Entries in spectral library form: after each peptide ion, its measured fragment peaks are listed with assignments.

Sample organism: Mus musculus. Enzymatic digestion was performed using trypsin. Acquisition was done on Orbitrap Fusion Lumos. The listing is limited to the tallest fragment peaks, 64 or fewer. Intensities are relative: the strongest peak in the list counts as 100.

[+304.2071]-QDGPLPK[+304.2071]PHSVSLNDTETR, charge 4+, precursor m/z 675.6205
110.07 8 immonium H
136.08 6
158.09 5 y1-NH3
166.06 5
175.12 18 y1
207.12 8 int. PH-CO
217.14 3
230.17 9
235.12 20 int. PH
245.12 6
259.14 4 y2-NH3
262.15 100
276.17 23 y2
303.16 4
305.21 25 cleaved tag
377.18 7
388.29 15
390.30 6
418.30 10
433.27 15 b1
451.32 4
461.30 32
502.37 7 int. PK[+304.2071]-CO
505.33 5
506.26 29 y4
530.36 24 int. PK[+304.2071]
548.30 39 b2
574.35 3
592.36 10
605.32 65 b3
621.28 4 y5
653.88 4
702.37 7 b4
735.32 10 y6
759.40 6
760.45 4
787.46 15 a5
815.46 24 b5
848.41 8 y7
861.50 4
929.54 4
933.46 4
935.44 34 y8
1034.51 18 y9
1089.61 14
1103.53 7 y10-H2O
1121.54 36 y10
1175.61 17
1188.69 5
1191.62 29
1194.63 63
1258.60 16 y11
1316.81 6 a7
1337.64 5 y12-H2O
1344.81 30 b7
1350.75 48
1355.65 43 y12
1578.92 4 b9
1637.96 4
1728.88 7
1805.06 11
1867.98 4 y14-NH3
1885.00 9 y14
1963.19 4
Reliability: very strong, 99%

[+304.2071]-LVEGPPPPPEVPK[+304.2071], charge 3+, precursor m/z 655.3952
110.07 5
120.08 3
136.08 3
173.13 2
175.12 2
183.08 2
195.11 4 int. PP
200.10 3
201.12 2
213.12 4
227.10 6 int. PE
230.17 7
260.11 5
261.09 3
294.69 3
305.21 11 cleaved tag
314.70 2
321.21 7
323.22 4
324.16 6 int. PPE
326.17 3 int. PEV
362.24 3
388.29 5
389.18 3
390.30 10 a1
392.25 5
395.23 5
402.23 2
418.30 29 b1
421.21 3 int. PPPE
423.22 3 int. PPEV
451.32 16 y1
489.37 3 a2
491.31 17
492.28 2
508.34 2
513.31 5
517.37 26 b2
520.28 2 int. PPPEV
548.32 3
548.37 62 y2
632.39 2
646.41 15 b3
647.44 6 y3
653.36 2
677.36 6
685.42 16 b4-H2O
703.43 100 b4
723.43 2
751.43 7
776.48 2 y4
800.48 6 b5
806.40 4
831.45 7
863.42 20
873.54 12 y5
879.49 3
934.49 3
962.49 4
970.59 22 y6
978.52 2
1067.64 6 y7
1157.68 2
1374.81 2
Reliability: very strong, 99%

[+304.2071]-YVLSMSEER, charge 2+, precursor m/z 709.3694
110.07 5
112.09 2 immonium R-NH3
115.09 1
116.07 2
120.08 2
136.08 4 immonium Y
158.09 5 y1-NH3
173.15 1
175.12 21 y1
201.12 1
217.08 2
226.12 2
230.17 15
232.18 3
269.12 2
287.13 3 y2-NH3
304.16 14 y2
305.21 12 cleaved tag
312.16 1
323.22 3
346.12 2 int. SEE
376.25 2
384.23 2
388.29 4
390.30 2
406.26 2
418.30 3
433.20 2 y3
436.25 2
440.28 5 a1
447.29 2
451.32 15
467.22 2 y8-NH3²⁺
468.28 11 b1
485.20 1
502.23 1 y4-H2O
503.21 1 y4-NH3
507.29 2
520.23 3 y4
539.35 2 a2
564.40 2
567.35 8 b2
578.33 1
580.36 1
582.36 2
610.35 1
651.28 3 y5
680.43 6 b3
691.39 6
738.31 4 y6
749.45 3 b4-H2O
767.46 6 b4
851.39 4 y7
880.49 1 b5-H2O
950.46 5 y8
985.53 1 b6
1000.61 2
1113.52 3
1170.54 2
1188.57 4
1240.57 2
1244.59 21
1261.61 100
1287.59 5
Reliability: very strong, 99%